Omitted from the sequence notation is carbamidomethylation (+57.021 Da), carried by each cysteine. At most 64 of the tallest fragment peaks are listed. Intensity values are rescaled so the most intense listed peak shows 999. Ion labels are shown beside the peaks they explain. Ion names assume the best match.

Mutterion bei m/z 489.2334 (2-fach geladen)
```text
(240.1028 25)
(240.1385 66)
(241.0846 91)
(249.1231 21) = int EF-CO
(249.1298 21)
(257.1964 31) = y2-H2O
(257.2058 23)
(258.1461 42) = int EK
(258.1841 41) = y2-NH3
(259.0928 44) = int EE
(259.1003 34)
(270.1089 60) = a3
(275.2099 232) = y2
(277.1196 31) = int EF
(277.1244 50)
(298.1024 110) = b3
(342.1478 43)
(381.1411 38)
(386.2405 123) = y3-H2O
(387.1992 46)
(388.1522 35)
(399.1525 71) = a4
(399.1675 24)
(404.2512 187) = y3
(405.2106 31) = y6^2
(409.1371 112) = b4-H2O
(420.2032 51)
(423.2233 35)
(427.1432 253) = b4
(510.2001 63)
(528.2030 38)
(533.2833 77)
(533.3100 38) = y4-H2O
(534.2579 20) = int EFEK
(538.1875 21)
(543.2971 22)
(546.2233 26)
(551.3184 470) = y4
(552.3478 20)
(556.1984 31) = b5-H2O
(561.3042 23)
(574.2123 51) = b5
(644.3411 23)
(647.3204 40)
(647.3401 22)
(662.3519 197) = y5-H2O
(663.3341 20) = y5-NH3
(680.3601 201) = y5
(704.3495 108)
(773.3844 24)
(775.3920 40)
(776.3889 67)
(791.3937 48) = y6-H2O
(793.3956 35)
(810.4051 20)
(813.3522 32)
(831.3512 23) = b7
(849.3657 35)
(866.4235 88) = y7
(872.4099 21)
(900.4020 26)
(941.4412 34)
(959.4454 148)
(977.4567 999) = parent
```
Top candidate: [-17.0265]-QGEEFEKK
Probability: 99%
Alternative assignments: nothing close
Calculated mass: 976.4502 Da
Error: +2.1 ppm
Backbone bonds with an ion: 7 of 7
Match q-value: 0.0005
Neutral mass: 976.452 Da

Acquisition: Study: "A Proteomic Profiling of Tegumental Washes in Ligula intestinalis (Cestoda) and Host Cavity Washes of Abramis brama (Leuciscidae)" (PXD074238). Sample conditions: extract: PBS wash with protease inhibitors. Protein cleavage by trypsin. Spectrometer: timsTOF Pro.